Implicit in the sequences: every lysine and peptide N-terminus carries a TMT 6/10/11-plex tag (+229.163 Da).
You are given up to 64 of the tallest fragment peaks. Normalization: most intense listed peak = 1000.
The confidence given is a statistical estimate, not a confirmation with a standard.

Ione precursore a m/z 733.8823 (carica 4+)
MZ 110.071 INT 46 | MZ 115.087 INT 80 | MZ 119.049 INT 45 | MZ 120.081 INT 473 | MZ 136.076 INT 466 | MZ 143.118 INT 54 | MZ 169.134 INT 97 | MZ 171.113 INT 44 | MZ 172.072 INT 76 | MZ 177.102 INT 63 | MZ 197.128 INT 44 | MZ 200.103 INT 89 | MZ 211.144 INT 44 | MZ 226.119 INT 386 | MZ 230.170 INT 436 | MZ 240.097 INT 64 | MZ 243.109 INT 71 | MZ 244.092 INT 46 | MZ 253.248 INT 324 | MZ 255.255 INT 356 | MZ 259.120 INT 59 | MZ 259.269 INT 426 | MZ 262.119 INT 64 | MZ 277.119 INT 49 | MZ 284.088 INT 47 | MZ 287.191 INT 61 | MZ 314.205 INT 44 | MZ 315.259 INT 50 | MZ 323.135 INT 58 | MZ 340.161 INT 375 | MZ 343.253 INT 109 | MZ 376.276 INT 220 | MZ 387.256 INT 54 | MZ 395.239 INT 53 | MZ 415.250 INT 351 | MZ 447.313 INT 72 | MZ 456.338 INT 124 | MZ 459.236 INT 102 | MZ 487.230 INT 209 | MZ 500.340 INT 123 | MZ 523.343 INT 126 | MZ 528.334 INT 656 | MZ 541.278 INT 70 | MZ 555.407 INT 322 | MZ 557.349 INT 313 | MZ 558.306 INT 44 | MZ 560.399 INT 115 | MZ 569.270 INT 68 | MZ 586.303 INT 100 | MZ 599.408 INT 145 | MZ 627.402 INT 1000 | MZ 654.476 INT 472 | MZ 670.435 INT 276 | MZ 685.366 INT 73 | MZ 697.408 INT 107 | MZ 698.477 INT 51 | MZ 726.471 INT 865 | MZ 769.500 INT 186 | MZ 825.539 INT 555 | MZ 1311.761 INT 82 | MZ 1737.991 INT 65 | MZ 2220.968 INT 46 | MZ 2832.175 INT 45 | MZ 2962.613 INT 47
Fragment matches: 287.191: b1 +G, 415.250: b2 +Q, 528.334: b3 +L, 627.402: b4 +V, 726.471: b5 +V, 825.539: b6 +V, 1311.761: b10, 387.256: a2, 500.340: a3, 599.408: a4, 698.477: a5, 340.161: internal-PQN, 487.230: internal-PQNF, 685.366: internal-PQNFVV, 120.081: imm. F, 136.076: imm. Y, 230.170: intact tag
Potential peptides:
1. GQLVVVPQNFVVAEQAGEEEGLEYV, probability 90%
Elemental formula: C129[13C]4H207N30[15N]O43; Calculated monoisotopic mass: 2931.5069 Da; Share of listed intensity explained: 51%; Backbone bonds with an ion: 7 of 24; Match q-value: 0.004; Precursor neutral mass: 2931.500 Da; Termini: one end was not made by the enzyme; Residues the ladder does not order: P7-F10, V11-V25

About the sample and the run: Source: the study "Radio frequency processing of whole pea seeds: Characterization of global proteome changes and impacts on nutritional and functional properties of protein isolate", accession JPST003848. Sample from Lathyrus oleraceus subsp. oleraceus. Sample details: material: seed protein isolate. The sample was digested using trypsin. Run on Q Exactive.